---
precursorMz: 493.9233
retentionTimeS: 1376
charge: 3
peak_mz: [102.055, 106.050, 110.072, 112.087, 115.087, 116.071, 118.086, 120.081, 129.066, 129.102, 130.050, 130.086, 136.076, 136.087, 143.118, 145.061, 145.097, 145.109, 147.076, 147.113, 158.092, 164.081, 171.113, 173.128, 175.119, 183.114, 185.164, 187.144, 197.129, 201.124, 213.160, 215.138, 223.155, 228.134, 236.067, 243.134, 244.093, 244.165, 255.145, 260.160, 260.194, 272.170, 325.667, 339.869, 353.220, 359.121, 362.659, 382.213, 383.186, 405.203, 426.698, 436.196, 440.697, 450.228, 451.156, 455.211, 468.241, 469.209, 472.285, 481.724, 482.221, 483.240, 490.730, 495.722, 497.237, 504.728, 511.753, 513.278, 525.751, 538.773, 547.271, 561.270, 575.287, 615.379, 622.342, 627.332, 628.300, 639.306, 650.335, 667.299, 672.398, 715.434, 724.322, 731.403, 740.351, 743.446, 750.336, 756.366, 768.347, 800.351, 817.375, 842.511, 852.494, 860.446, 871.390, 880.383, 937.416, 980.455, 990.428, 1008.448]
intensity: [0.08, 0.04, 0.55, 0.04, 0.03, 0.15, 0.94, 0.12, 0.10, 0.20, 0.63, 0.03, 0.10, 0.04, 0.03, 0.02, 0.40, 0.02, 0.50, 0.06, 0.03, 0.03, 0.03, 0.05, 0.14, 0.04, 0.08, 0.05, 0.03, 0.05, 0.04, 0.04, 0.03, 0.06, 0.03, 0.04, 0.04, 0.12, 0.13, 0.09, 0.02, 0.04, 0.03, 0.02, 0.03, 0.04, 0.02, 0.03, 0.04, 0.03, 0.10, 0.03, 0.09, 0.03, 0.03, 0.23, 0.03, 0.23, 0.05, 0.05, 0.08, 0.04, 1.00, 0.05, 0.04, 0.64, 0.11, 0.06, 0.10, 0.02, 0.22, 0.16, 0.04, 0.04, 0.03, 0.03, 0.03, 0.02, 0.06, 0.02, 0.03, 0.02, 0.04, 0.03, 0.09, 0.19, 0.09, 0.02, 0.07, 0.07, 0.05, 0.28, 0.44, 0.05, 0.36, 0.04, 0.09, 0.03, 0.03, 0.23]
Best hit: AGDDLRQDHLVIQ
Posterior probability: 0.99
Chemical formula: C62H102N20O22
Theoretical neutral mass: 1478.7478 Da
Precursor mass error: +0.2 ppm
Share of listed intensity explained: 32%
Bond coverage: 10 of 12
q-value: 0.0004
Source protein: phosphatidylinositol 3-kinase (PF3D7_0515300, Q8I3V5)
Location: 1882-1894
Organism: Plasmodium falciparum
Specificity: one end was not made by the enzyme
Order not fixed by the main ion series: A1-G2, L5-R6
Ions assigned: 504.728 b9^2, 130.050 y1-17, 110.072 immonium H, 147.076 y1, 871.390 b8, 1008.448 b9, 561.270 b10^2, 129.066 b2, 260.160 y2, 513.278 internal DLRQ, 495.722 b9-18^2, 244.093 b3, 112.087 immonium R-17, 359.121 b4, 243.134 y2-17, 436.196 b8^2, 628.300 b6, 980.455 a9, 756.366 b7

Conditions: Sample origin: Plasmodium falciparum 3D7. Sample conditions: treatment: Myc-Trap immunoprecipitation; extract: anti-Myc immunoprecipitate eluate. Digest: trypsin. Instrument and fragmentation method: Q Exactive HF, HCD.